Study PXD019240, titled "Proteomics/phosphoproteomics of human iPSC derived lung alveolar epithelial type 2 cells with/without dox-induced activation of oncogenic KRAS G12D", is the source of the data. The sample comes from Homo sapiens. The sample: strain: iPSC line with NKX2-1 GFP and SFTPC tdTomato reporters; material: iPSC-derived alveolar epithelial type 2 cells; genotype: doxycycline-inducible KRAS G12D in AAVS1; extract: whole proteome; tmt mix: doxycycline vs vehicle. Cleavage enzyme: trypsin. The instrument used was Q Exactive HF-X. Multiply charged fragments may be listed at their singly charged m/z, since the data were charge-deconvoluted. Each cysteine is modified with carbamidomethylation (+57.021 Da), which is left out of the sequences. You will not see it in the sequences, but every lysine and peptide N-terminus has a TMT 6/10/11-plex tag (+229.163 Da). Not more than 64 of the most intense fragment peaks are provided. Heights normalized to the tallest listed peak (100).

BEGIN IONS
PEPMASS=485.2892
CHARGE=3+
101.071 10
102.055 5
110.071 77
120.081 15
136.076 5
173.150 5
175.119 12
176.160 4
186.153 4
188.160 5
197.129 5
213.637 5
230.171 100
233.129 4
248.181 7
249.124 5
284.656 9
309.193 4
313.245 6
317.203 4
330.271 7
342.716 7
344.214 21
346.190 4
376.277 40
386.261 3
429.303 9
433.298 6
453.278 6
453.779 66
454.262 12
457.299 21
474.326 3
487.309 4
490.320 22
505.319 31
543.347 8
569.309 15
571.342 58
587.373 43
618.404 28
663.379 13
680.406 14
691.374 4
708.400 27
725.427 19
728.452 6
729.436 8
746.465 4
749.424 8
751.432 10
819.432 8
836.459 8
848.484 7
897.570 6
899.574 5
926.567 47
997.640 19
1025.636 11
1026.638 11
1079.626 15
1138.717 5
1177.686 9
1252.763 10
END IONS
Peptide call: NINHQLEK [99%]
PTMs: only the fixed ones
Elemental formula: C58[13C]8H110N16[15N]2O18
Theoretical neutral mass: 1452.8455 Da
Matched intensity: 51%
Bond coverage: 7 of 7
Protein: Centromere protein U (CENPU, Q71F23)
Position in protein: 406-413
Neutral mass: 1452.846 Da
Residues the ladder does not order: none
Assigned peaks:
101.07  immonium Q
102.06  immonium E
110.07  immonium H
230.17  whole tag
344.21  b(1)
346.19  b(4)-17^2+
376.28  y(1)
429.30  a(2)
457.30  b(2)
487.31  y(2)-18
505.32  y(2)
543.35  a(3)
571.34  b(3)
618.40  y(3)
680.41  a(4)
691.37  b(4)-17
708.40  b(4)
728.45  y(4)-18
729.44  y(4)-17
746.47  y(4)
819.43  b(5)-17
836.46  b(5)